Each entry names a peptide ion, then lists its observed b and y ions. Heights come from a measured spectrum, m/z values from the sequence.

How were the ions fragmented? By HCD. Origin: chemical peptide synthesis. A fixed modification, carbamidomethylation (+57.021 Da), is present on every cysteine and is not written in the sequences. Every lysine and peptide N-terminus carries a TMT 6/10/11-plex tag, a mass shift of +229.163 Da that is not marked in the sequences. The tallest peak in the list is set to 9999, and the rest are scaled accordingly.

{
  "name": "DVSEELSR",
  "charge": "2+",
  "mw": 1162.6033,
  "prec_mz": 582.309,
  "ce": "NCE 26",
  "ms2": [[175.119, 4599, "y1"], [262.151, 500, "y2"], [345.197, 3798, "b1"], [375.235, 7797, "y3"], [444.266, 1899, "b2"], [504.278, 5898, "y4"], [531.298, 1300, "b3"], [660.340, 7099, "b4"], [720.352, 2400, "y6"], [789.383, 9999, "b5"], [819.421, 4799, "y7"], [902.467, 3999, "b6"], [989.499, 4299, "b7"]]
}

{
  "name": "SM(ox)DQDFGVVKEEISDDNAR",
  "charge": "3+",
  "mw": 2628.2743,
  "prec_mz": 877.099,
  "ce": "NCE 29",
  "ms2": [[175.119, 3332, "y1"], [317.202, 2221, "b1"], [360.199, 8886, "y3"], [475.226, 6664, "y4"], [579.265, 3332, "b3"], [677.285, 1111, "y6"], [703.360, 2221, "y10++"], [752.894, 2221, "y11++"], [790.369, 2221, "y7"], [791.421, 2221, "b10++"], [822.350, 3332, "b5"], [830.939, 1111, "y13++"], [904.473, 9999, "y14++"], [919.412, 2221, "y8"], [920.464, 2221, "b12++"], [1026.016, 4443, "y16++"], [1048.454, 2221, "y9"], [1078.035, 2221, "b15++"], [1125.508, 1111, "b8"], [1135.549, 2221, "b16++"], [1228.089, 1111, "b18++"], [1405.712, 1111, "y10"]]
}

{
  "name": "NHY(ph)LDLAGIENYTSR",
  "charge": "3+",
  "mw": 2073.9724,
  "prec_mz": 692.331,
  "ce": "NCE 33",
  "ms2": [[175.119, 300, "y1"], [241.140, 200, "b2++"], [262.151, 200, "y2"], [344.213, 100, "b1"], [362.654, 1600, "b3++"], [363.199, 300, "y3"], [419.197, 800, "b4++"], [476.710, 9999, "b5++"], [481.272, 600, "b2"], [526.262, 300, "y4"], [533.252, 1999, "b6++"], [568.771, 900, "b7++"], [597.281, 1400, "b8++"], [640.305, 900, "y5"], [724.302, 200, "b3"], [769.348, 1500, "y6"], [882.432, 400, "y7"], [939.453, 2400, "y8"], [952.413, 700, "b5"], [1010.490, 1200, "y9"], [1065.497, 200, "b6"], [1123.574, 300, "y10"], [1193.555, 200, "b8"], [1238.601, 300, "y11"]]
}

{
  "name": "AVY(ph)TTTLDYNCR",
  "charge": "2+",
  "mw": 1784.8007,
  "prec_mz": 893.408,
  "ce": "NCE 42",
  "ms2": [[175.119, 3899, "y1"], [301.207, 9799, "b1"], [335.150, 1600, "y2"], [400.276, 5400, "b2"], [449.193, 1100, "y3"], [612.256, 9999, "y4"], [643.305, 1800, "b3"], [727.283, 1000, "y5"], [744.353, 1000, "b4"], [840.367, 700, "y6"], [845.401, 600, "b5"], [941.415, 600, "y7"], [1042.462, 500, "y8"], [1143.510, 500, "y9"], [1174.559, 700, "b8"]]
}

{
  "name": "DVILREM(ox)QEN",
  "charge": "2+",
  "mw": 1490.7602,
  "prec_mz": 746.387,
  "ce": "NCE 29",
  "ms2": [[133.061, 2110, "y1"], [262.103, 666, "y2"], [345.197, 9999, "b1"], [390.162, 444, "y3"], [413.771, 3000, "b5++"], [444.266, 4443, "b2"], [478.292, 2221, "b6++"], [551.810, 778, "b7++"], [557.350, 6557, "b3"], [615.839, 889, "b8++"], [670.434, 4665, "b4"], [680.361, 8110, "b9++"], [935.425, 555, "y7"], [1048.509, 778, "y8"], [1147.578, 889, "y9"]]
}

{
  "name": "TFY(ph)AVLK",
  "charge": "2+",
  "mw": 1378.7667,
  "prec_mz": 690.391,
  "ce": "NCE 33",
  "ms2": [[331.218, 5898, "b1"], [376.276, 9999, "y1"], [478.286, 2099, "b2"], [489.360, 5200, "y2"], [525.285, 300, "y6++"], [588.428, 2099, "y3"], [659.465, 2300, "y4"], [721.316, 1300, "b3"], [792.353, 1100, "b4"], [891.422, 1899, "b5"], [902.495, 1200, "y5"], [1004.506, 1700, "b6"], [1049.563, 1899, "y6"]]
}

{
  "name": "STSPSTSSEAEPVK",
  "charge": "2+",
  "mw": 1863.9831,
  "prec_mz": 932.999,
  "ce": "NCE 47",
  "ms2": [[317.202, 6699, "b1"], [376.276, 9999, "y1"], [418.250, 5497, "b2"], [475.344, 1600, "y2"], [505.282, 5698, "b3"], [572.397, 7402, "y3"], [689.367, 1300, "b5"], [701.440, 500, "y4"], [790.414, 700, "b6"], [877.446, 500, "b7"], [964.478, 400, "b8"], [1093.521, 800, "b9"], [1164.558, 200, "b10"], [1293.601, 200, "b11"]]
}

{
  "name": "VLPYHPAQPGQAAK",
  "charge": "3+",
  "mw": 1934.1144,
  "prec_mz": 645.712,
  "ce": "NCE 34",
  "ms2": [[329.239, 1200, "b1"], [376.276, 2800, "y1"], [400.745, 1800, "y6++"], [420.252, 4799, "b5++"], [442.323, 3200, "b2"], [447.313, 2600, "y2"], [464.774, 200, "y7++"], [468.779, 800, "b6++"], [504.297, 2800, "b7++"], [518.350, 2400, "y3"], [539.375, 400, "b3"], [548.819, 1400, "y9++"], [568.327, 3601, "b8++"], [617.349, 200, "y10++"], [645.364, 200, "b10++"], [702.439, 5400, "b4"], [703.430, 5000, "y5"], [747.407, 200, "y12++"], [800.483, 9999, "y6"], [839.498, 3999, "b5"], [928.541, 400, "y7"], [999.578, 400, "y8"], [1007.588, 200, "b7"], [1096.631, 400, "y9"], [1135.646, 400, "b8"]]
}

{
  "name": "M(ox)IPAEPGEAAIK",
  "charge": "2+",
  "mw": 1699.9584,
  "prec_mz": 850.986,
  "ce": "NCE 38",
  "ms2": [[376.276, 7299, "y1"], [377.206, 9198, "b1"], [457.779, 800, "y7++"], [489.360, 3798, "y2"], [490.290, 3401, "b2"], [560.397, 3000, "y3"], [606.345, 500, "y10++"], [631.434, 3100, "y4"], [658.380, 400, "b4"], [760.477, 700, "y5"], [787.422, 1500, "b5"], [817.498, 800, "y6"], [914.551, 9999, "y7"], [1043.593, 1000, "y8"], [1114.631, 700, "y9"], [1211.683, 6401, "y10"], [1324.767, 800, "y11"]]
}

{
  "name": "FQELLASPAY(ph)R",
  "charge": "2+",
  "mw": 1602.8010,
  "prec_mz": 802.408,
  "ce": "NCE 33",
  "ms2": [[175.119, 8900, "y1"], [377.239, 7797, "b1"], [418.149, 700, "y2"], [505.297, 5200, "b2"], [586.238, 9301, "y4"], [634.340, 9701, "b3"], [673.271, 8398, "y5"], [744.308, 8700, "y6"], [747.424, 9999, "b4"], [857.392, 6601, "y7"], [860.508, 8500, "b5"], [931.545, 9301, "b6"], [970.476, 4799, "y8"], [1018.577, 7997, "b7"], [1099.518, 1600, "y9"], [1186.667, 900, "b9"], [1227.577, 1300, "y10"], [1429.697, 1899, "b10"]]
}

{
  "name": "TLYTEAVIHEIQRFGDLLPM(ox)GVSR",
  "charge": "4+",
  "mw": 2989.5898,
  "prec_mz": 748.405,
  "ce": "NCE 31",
  "ms2": [[175.119, 625, "y1"], [331.668, 4375, "y6++"], [444.302, 625, "b2"], [455.243, 1875, "y12+++"], [607.365, 1250, "b3"], [624.325, 4375, "y16+++"], [629.356, 2500, "b9++"], [662.019, 1875, "y17+++"], [662.329, 8124, "y6"], [693.877, 2500, "b10++"], [701.707, 5624, "b16+++"], [708.413, 1250, "b4"], [718.721, 1250, "y19+++"], [739.402, 4375, "b17+++"], [746.390, 625, "y13++"], [750.419, 625, "b11++"], [775.413, 625, "y7"], [777.097, 5000, "b18+++"], [802.932, 3750, "y14++"], [837.456, 4375, "b5"], [867.454, 5624, "y15++"], [888.497, 1875, "y8"], [908.493, 8124, "b6"], [910.489, 1250, "b22+++"], [935.983, 9999, "y16++"], [992.525, 3750, "y17++"], [1007.561, 7499, "b7"], [1042.059, 625, "y18++"], [1052.057, 1250, "b16++"], [1108.599, 1875, "b17++"], [1120.645, 3750, "b8"], [1165.141, 2500, "b18++"]]
}

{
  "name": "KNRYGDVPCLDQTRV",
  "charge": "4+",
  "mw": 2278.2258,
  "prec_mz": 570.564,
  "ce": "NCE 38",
  "ms2": [[118.086, 100, "y1"], [274.187, 200, "y2"], [294.218, 100, "b1++"], [375.235, 800, "y3"], [398.233, 9999, "b6+++"], [429.290, 200, "b3++"], [431.256, 1000, "b7+++"], [446.221, 100, "y7++"], [463.607, 1500, "b8+++"], [494.748, 400, "y8++"], [503.294, 2800, "y4"], [516.950, 500, "b9+++"], [539.332, 200, "b5++"], [592.987, 200, "b11+++"], [596.846, 9599, "b6++"], [618.321, 3300, "y5"], [646.380, 1800, "b7++"], [731.405, 1999, "y6"], [774.922, 400, "b9++"], [891.435, 1200, "y7"], [988.488, 600, "y8"], [1087.556, 200, "y9"]]
}

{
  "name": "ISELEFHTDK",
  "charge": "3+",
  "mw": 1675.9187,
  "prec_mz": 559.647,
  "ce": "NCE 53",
  "ms2": [[343.254, 4599, "b1"], [376.276, 5297, "y1"], [430.286, 4299, "b2"], [491.303, 1800, "y2"], [559.329, 9999, "b3"], [592.350, 1899, "y3"], [672.413, 2500, "b4"], [729.409, 200, "y4"], [801.456, 1500, "b5"]]
}